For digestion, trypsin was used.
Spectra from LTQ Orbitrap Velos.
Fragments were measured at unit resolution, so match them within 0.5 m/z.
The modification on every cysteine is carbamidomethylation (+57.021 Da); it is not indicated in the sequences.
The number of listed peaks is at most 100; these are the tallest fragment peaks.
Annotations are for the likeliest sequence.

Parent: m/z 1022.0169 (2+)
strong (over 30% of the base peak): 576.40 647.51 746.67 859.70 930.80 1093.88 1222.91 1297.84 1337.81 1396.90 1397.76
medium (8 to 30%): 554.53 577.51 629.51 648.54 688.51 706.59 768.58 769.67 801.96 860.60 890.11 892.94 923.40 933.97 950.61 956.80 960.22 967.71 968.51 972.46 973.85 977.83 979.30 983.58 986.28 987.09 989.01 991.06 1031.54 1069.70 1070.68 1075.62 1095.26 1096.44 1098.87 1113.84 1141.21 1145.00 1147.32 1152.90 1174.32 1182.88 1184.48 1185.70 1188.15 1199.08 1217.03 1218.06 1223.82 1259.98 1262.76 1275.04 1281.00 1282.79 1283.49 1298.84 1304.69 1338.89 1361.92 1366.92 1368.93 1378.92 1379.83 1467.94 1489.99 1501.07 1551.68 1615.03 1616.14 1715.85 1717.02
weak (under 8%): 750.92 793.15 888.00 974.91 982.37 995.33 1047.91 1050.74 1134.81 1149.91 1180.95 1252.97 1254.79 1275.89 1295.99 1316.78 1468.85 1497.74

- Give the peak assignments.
  - y(5), 576.40
- y(6) +A, 647.51
- y(7) +V, 746.67
- y(8) +L, 859.70
- y(9) +A, 930.80
- y(10) +Y, 1093.88
- y(11) +E, 1222.91
- y(12) +D, 1337.81
- y(13) +Y, 1501.07
- y(14) +N, 1615.03
- y(16)^2 +ET, 923.40
- b(6), 706.59
- b(8) +DE, 950.61
- b(11) +YAL, 1297.84
- b(12) +V, 1396.90
- b(13) +A, 1467.94
- b(6)-H2O, 688.51
- b(12)-H2O, 1378.92
- b(12)-NH3, 1379.83
- a(12), 1368.93
- y(5)+i, 577.51
- y(6)+i, 648.54
- y(8)+i, 860.60
- y(11)+i, 1223.82
- b(11)+i, 1298.84
- y(12)+i, 1338.89
- b(12)+i, 1397.76
- b(13)+i, 1468.85
- y(14)+i, 1616.14

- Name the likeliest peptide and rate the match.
  VVETNYDEYALVATQISK
Assignment confidence: secure, 99%

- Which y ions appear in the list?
  y5, y6, y7, y8, y9, y10, y11, y12, y13, y14 and y16.

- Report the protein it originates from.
  Prostaglandin-H2 D-isomerase (PTGDS, A0A8V1A8R1), residues 115 to 132.